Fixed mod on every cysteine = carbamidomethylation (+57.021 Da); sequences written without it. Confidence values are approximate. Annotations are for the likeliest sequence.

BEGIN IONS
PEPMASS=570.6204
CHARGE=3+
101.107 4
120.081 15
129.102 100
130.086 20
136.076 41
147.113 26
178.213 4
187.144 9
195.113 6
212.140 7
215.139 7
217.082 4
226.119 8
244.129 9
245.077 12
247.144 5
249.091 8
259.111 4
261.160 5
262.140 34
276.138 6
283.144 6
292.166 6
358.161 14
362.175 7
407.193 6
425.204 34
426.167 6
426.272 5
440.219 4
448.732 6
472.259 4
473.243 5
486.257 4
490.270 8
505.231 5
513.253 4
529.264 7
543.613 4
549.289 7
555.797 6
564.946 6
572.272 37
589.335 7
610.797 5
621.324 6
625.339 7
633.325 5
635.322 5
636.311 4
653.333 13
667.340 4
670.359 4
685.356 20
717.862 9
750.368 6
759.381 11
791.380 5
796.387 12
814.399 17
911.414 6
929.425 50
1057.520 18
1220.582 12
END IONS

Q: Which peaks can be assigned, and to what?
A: y1 147.11, y2 262.14, y3 425.20, y4 572.27, y5 685.36, y6 814.40, y7 929.43, y8 1057.52, y8^2 529.26, y9 1220.58, y9^2 610.80, y10^2 667.34, y11^2 717.86, y12^2 791.38, b2 276.14, b4 490.27, b5 653.33, b7^2 448.73, b8^2 513.25, y1-H2O 129.10, y1-NH3 130.09, y2-H2O 244.13, y3-H2O 407.19, y6-H2O 796.39, y7-H2O 911.41, y12-CH4SO^2 759.38, b2-CH4SO 212.14, b2-NH3 259.11, b4-CH4SO 426.27, b4-H2O 472.26, b4-NH3 473.24, b5-CH4SO 589.34, b5-H2O 635.32, b5-NH3 636.31, b7-NH3^2 440.22, a1 101.11, a5 625.34, precursor-CH4SO^3 549.29, precursor-NH3^3 564.95, int(TL-CO) 187.14, int(TL) 215.14, int(DE-CO) 217.08, int(DE) 245.08, int(M[Oxidation]T) 249.09, int(LF) 261.16, int(YK) 292.17, int(DEL) 358.16, int(M[Oxidation]TL) 362.18, int(FYD) 426.17, int(KDEL) 486.26, int(DELF) 505.23, imm F 120.08, imm Y 136.08

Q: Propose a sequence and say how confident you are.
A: KM[Oxidation]TLYKDELFYDK, firm, 99%

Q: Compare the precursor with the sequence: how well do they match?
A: The theoretical value, m/z 570.6200, yields a relative error of +0.7 ppm.

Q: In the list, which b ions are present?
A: b2, b4, b5, b7 and b8.